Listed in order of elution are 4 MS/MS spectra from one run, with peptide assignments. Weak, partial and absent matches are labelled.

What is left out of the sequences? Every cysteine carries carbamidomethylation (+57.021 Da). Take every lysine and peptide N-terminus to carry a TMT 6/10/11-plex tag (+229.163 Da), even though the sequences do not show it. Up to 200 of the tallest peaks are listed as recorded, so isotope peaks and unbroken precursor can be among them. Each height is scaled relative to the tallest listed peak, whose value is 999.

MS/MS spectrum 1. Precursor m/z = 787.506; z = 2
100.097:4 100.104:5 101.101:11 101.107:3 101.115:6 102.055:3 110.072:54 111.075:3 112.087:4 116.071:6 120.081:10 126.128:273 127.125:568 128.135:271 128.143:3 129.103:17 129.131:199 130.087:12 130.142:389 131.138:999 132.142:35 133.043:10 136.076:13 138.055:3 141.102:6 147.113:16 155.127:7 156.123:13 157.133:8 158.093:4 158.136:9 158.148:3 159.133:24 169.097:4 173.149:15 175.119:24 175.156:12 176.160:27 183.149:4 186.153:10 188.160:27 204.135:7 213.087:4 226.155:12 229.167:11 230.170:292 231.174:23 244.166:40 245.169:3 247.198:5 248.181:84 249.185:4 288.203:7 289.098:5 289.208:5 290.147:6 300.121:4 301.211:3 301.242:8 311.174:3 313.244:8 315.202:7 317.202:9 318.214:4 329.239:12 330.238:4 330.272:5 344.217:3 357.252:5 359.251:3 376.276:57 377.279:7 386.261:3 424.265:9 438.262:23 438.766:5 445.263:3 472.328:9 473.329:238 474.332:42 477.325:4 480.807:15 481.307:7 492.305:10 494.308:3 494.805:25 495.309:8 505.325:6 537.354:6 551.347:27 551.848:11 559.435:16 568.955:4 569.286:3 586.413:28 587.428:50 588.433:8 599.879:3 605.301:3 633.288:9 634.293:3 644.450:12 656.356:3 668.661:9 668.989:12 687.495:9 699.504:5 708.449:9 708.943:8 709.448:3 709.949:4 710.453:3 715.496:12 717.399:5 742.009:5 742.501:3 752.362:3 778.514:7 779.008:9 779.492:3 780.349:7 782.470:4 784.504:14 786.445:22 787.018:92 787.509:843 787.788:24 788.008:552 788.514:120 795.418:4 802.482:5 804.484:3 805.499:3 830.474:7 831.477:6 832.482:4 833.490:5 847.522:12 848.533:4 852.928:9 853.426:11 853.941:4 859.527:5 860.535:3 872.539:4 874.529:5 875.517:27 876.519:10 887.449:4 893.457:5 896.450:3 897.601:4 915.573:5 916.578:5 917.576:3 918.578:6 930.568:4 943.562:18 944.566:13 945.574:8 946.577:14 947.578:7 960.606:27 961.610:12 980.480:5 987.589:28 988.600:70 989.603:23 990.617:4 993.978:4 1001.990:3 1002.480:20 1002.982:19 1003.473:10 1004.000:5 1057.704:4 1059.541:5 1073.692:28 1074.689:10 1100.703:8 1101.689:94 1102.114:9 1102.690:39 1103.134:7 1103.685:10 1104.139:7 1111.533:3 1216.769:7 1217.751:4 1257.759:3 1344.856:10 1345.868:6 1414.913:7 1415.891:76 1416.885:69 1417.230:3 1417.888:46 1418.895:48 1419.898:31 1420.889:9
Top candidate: KGACLLPK (high, 99%)
Species: Bos taurus
Ions assigned: [(376.276, "y1"), (473.329, "y2"), (586.413, "y3"), (699.504, "y4"), (859.527, "y5"), (930.568, "y6"), (987.589, "y7"), (587.428, "b1"), (644.450, "b2"), (875.517, "b4"), (438.262, "b4++"), (988.600, "b5"), (494.805, "b5++"), (1101.689, "b6"), (551.347, "b6++"), (599.879, "b7++"), (359.251, "y1-NH3"), (559.435, "a1"), (687.495, "a3"), (847.522, "a4"), (960.606, "a5"), (1073.692, "a6"), (787.509, "precursor++"), (289.098, "GAC internal"), (133.043, "immonium C(cam)"), (230.170, "cleaved tag"), (126.128, "reporter"), (127.125, "reporter"), (128.135, "reporter"), (128.143, "reporter"), (129.131, "reporter"), (130.142, "reporter"), (131.138, "reporter"), (132.142, "reporter M+1"), (231.174, "cleaved tag M+1"), (377.279, "y1 M+1"), (438.766, "b4++ M+1"), (474.332, "y2 M+1"), (495.309, "b5++ M+1"), (551.848, "b6++ M+1"), (588.433, "b1 M+1"), (788.008, "precursor++ M+1"), (788.514, "precursor++ M+2"), (848.533, "a4 M+1"), (860.535, "y5 M+1"), (876.519, "b4 M+1"), (961.610, "a5 M+1"), (989.603, "b5 M+1"), (1074.689, "a6 M+1"), (1102.690, "b6 M+1"), (1103.685, "b6 M+2")]

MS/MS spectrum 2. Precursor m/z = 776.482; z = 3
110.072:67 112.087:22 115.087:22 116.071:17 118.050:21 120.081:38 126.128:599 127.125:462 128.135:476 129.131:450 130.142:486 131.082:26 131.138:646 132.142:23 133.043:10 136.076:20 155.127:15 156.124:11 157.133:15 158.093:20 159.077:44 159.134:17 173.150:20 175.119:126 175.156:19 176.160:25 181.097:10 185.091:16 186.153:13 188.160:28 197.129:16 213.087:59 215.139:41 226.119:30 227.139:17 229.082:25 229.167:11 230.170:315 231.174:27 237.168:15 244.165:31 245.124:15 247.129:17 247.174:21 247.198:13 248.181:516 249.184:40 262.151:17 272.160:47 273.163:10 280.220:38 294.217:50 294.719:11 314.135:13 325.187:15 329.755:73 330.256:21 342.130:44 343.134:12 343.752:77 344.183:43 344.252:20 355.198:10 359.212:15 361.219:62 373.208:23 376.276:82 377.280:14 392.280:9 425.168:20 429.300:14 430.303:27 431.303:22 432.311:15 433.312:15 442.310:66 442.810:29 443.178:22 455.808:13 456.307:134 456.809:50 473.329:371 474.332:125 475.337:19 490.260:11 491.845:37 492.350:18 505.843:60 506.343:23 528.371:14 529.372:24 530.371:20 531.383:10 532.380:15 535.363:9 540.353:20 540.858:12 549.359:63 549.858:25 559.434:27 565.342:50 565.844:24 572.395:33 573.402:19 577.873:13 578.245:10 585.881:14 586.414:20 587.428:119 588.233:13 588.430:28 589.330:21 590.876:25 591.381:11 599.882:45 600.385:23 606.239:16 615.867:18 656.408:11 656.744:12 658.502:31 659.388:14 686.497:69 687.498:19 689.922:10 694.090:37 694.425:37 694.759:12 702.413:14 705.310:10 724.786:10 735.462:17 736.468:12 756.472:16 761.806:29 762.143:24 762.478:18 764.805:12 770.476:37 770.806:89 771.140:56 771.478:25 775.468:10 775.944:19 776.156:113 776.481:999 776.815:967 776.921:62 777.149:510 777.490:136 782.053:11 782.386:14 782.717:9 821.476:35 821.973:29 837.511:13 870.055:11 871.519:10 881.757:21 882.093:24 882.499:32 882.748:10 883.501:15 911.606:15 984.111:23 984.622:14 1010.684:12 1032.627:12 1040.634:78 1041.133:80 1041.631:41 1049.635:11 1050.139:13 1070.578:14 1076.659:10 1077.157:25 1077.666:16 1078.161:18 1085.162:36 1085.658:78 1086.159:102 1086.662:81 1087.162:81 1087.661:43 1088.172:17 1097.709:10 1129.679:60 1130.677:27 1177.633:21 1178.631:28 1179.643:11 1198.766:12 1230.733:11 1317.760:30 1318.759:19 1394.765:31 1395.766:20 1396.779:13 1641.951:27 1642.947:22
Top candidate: no confident match

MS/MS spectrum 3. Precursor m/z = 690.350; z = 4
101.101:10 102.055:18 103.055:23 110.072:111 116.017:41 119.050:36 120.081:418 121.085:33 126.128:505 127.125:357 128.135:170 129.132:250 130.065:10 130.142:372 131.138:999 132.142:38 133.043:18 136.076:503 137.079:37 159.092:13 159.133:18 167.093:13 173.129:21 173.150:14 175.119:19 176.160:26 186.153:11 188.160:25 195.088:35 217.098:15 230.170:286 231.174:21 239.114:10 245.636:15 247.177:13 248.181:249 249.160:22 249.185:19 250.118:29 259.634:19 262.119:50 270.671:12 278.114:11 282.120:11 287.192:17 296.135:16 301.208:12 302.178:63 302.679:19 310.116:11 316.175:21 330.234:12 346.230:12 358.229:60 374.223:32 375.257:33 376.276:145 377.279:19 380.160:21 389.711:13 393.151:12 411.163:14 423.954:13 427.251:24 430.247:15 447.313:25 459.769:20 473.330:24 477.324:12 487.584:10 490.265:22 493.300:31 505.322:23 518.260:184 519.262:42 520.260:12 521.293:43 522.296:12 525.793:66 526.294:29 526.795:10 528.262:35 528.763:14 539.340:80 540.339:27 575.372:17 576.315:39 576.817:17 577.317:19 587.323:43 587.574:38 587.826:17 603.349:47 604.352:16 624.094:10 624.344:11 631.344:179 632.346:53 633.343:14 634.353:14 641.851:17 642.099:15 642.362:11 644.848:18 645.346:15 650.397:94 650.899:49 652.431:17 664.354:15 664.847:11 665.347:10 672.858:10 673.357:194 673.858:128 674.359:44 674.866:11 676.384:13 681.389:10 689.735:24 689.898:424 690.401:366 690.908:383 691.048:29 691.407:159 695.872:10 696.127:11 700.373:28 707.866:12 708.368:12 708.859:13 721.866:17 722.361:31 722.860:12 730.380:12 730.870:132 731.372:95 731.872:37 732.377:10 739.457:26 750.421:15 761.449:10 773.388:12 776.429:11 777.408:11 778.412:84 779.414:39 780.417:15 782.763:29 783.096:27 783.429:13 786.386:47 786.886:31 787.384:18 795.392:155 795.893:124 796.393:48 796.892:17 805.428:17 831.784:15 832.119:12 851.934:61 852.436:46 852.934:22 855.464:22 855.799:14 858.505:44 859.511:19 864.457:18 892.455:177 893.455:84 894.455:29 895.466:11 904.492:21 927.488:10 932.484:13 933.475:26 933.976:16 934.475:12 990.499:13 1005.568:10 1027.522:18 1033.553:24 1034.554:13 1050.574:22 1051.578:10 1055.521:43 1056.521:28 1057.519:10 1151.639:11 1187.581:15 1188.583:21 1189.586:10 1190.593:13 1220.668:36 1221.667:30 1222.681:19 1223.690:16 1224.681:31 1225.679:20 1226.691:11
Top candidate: QCIFNYLEN(+0.98)GHTPYREEK picked at isotope +1 (fairly high, 90%)
Species: Bos taurus
Ions assigned: [(376.276, "y1"), (505.322, "y2"), (1050.574, "y6"), (525.793, "y6++"), (576.315, "y7++"), (644.848, "y8++"), (673.357, "y9++"), (730.870, "y10++"), (487.584, "y10+++"), (795.392, "y11++"), (851.934, "y12++"), (358.229, "b1"), (518.260, "b2"), (631.344, "b3"), (778.412, "b4"), (892.455, "b5"), (1055.521, "b6"), (1033.553, "y6-NH3"), (664.354, "y9-H2O++"), (664.847, "y9-NH3++"), (721.866, "y10-H2O++"), (722.361, "y10-NH3++"), (786.386, "y11-H2O++"), (330.234, "a1"), (490.265, "a2"), (603.349, "a3"), (750.421, "a4"), (864.457, "a5"), (1027.522, "a6"), (167.093, "GH-CO internal"), (195.088, "GH internal"), (239.114, "HT internal"), (250.118, "NY-CO internal"), (262.119, "FN internal"), (278.114, "NY internal"), (296.135, "GHT internal"), (310.116, "N(+0.98)GH internal"), (411.163, "N(+0.98)GHT internal"), (102.055, "immonium E"), (110.072, "immonium H"), (120.081, "immonium F"), (133.043, "immonium C(cam)"), (136.076, "immonium Y"), (230.170, "cleaved tag"), (126.128, "reporter"), (127.125, "reporter"), (128.135, "reporter"), (129.132, "reporter"), (130.142, "reporter"), (131.138, "reporter"), (121.085, "immonium F M+1"), (132.142, "reporter M+1"), (137.079, "immonium Y M+1"), (231.174, "cleaved tag M+1"), (377.279, "y1 M+1"), (519.262, "b2 M+1"), (526.294, "y6++ M+1"), (526.795, "y6++ M+2"), (576.817, "y7++ M+1"), (577.317, "y7++ M+2"), (604.352, "a3 M+1"), (632.346, "b3 M+1"), (645.346, "y8++ M+1"), (665.347, "y9-NH3++ M+1"), (673.858, "y9++ M+1"), (674.359, "y9++ M+2"), (674.866, "y9++ M+3"), (722.860, "y10-NH3++ M+1"), (731.372, "y10++ M+1"), (731.872, "y10++ M+2"), (732.377, "y10++ M+3"), (779.414, "b4 M+1"), (780.417, "b4 M+2"), (786.886, "y11-H2O++ M+1"), (787.384, "y11-H2O++ M+2"), (795.893, "y11++ M+1"), (796.393, "y11++ M+2"), (796.892, "y11++ M+3"), (852.436, "y12++ M+1"), (852.934, "y12++ M+2"), (893.455, "b5 M+1"), (894.455, "b5 M+2"), (895.466, "b5 M+3"), (1034.554, "y6-NH3 M+1"), (1051.578, "y6 M+1"), (1056.521, "b6 M+1"), (1057.519, "b6 M+2")]

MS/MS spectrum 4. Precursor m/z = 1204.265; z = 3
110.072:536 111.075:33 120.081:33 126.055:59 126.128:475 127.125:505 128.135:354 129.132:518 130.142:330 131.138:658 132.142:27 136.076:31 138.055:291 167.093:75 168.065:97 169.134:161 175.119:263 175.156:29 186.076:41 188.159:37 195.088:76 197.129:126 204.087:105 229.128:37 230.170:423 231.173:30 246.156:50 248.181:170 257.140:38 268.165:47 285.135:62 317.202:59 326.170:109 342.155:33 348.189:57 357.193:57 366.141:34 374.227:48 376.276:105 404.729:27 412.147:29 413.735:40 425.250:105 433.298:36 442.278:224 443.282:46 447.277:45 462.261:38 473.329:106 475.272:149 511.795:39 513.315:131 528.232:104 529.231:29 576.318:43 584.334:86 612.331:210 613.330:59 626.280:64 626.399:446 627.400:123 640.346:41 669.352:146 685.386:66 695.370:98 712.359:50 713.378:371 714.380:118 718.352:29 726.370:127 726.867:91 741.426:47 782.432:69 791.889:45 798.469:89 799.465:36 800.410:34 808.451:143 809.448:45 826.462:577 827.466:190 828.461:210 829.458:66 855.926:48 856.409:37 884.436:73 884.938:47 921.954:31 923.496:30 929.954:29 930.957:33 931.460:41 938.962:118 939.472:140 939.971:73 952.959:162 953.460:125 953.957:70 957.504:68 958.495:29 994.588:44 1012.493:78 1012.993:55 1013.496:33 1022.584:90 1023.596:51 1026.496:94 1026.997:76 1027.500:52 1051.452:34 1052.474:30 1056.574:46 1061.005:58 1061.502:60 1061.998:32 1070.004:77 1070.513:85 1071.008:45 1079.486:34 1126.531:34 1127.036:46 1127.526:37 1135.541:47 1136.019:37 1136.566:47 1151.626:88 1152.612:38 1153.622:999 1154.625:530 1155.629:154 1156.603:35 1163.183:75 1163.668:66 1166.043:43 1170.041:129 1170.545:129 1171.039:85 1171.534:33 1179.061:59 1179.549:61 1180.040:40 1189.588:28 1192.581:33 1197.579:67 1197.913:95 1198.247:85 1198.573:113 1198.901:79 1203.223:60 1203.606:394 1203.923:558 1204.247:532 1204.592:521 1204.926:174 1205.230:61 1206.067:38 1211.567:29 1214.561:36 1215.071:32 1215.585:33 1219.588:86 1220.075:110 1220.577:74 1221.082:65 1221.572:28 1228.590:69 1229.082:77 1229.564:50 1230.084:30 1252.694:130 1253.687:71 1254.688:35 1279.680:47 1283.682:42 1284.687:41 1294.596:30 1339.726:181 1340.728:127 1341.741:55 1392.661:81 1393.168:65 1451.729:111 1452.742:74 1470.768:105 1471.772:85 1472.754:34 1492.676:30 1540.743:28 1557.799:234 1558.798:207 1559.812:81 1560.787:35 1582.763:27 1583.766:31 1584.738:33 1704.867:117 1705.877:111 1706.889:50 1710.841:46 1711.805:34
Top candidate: SGTHTLPVEQGDMQGHFSMSVPVESDIAPVAR picked at isotope +2 (high, 99%)
Species: Bos taurus
Ions assigned: [(175.119, "y1"), (246.156, "y2"), (442.278, "y4"), (513.315, "y5"), (626.399, "y6"), (741.426, "y7"), (828.461, "y8"), (957.504, "y9"), (1056.574, "y10"), (1153.622, "y11"), (1252.694, "y12"), (1339.726, "y13"), (1470.768, "y14"), (1557.799, "y15"), (1704.867, "y16"), (317.202, "b1"), (374.227, "b2"), (475.272, "b3"), (612.331, "b4"), (713.378, "b5"), (357.193, "b5++"), (826.462, "b6"), (413.735, "b6++"), (462.261, "b7++"), (1022.584, "b8"), (511.795, "b8++"), (1151.626, "b9"), (576.318, "b9++"), (1279.680, "b10"), (640.346, "b10++"), (1451.729, "b12"), (726.370, "b12++"), (1582.763, "b13"), (791.889, "b13++"), (1710.841, "b14"), (855.926, "b14++"), (884.436, "b15++"), (952.959, "b16++"), (1026.496, "b17++"), (1070.004, "b18++"), (1135.541, "b19++"), (1228.590, "b21++"), (229.128, "y2-NH3"), (425.250, "y4-NH3"), (695.370, "b5-H2O"), (348.189, "b5-H2O++"), (808.451, "b6-H2O"), (404.729, "b6-H2O++"), (1061.005, "b18-H2O++"), (1126.531, "b19-H2O++"), (1170.041, "b20-H2O++"), (1219.588, "b21-H2O++"), (1220.075, "b21-NH3++"), (447.277, "a3"), (584.334, "a4"), (685.386, "a5"), (798.469, "a6"), (994.588, "a8"), (1197.579, "precursor-H2O+++"), (167.093, "GH-CO internal"), (169.134, "PV-CO internal"), (195.088, "GH internal"), (197.129, "PV internal"), (257.140, "HF-CO internal"), (268.165, "APV internal"), (285.135, "HF internal"), (326.170, "PVE internal"), (342.155, "GHF internal"), (528.232, "PVESD internal"), (626.280, "PVEQGD internal"), (110.072, "immonium H"), (120.081, "immonium F"), (230.170, "cleaved tag"), (126.128, "reporter"), (127.125, "reporter"), (128.135, "reporter"), (129.132, "reporter"), (130.142, "reporter"), (131.138, "reporter"), (111.075, "immonium H M+1"), (132.142, "reporter M+1"), (231.173, "cleaved tag M+1"), (443.282, "y4 M+1"), (529.231, "PVESD internal M+1"), (613.330, "b4 M+1"), (627.400, "y6 M+1"), (714.380, "b5 M+1"), (726.867, "b12++ M+1"), (809.448, "b6-H2O M+1"), (827.466, "b6 M+1"), (829.458, "y8 M+1"), (884.938, "b15++ M+1"), (953.460, "b16++ M+1"), (953.957, "b16++ M+2"), (1023.596, "b8 M+1"), (1026.997, "b17++ M+1"), (1027.500, "b17++ M+2"), (1061.502, "b18-H2O++ M+1"), (1061.998, "b18-H2O++ M+2"), (1070.513, "b18++ M+1"), (1071.008, "b18++ M+2"), (1127.036, "b19-H2O++ M+1"), (1154.625, "y11 M+1"), (1155.629, "y11 M+2"), (1170.545, "b20-H2O++ M+1"), (1171.039, "b20-H2O++ M+2"), (1171.534, "b20-H2O++ M+3"), (1197.913, "precursor-H2O+++ M+1"), (1198.247, "precursor-H2O+++ M+2"), (1198.573, "precursor-H2O+++ M+3"), (1220.577, "b21-NH3++ M+1"), (1221.082, "b21-NH3++ M+2"), (1229.082, "b21++ M+1"), (1253.687, "y12 M+1"), (1254.688, "y12 M+2"), (1340.728, "y13 M+1"), (1341.741, "y13 M+2"), (1452.742, "b12 M+1"), (1471.772, "y14 M+1"), (1558.798, "y15 M+1"), (1559.812, "y15 M+2"), (1583.766, "b13 M+1"), (1705.877, "y16 M+1"), (1706.889, "y16 M+2")]

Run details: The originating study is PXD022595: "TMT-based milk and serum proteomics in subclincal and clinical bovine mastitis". The sample was taken from Bos taurus. The sample: material: serum. The digestion used trypsin. Measurements were performed with Q Exactive as the instrument.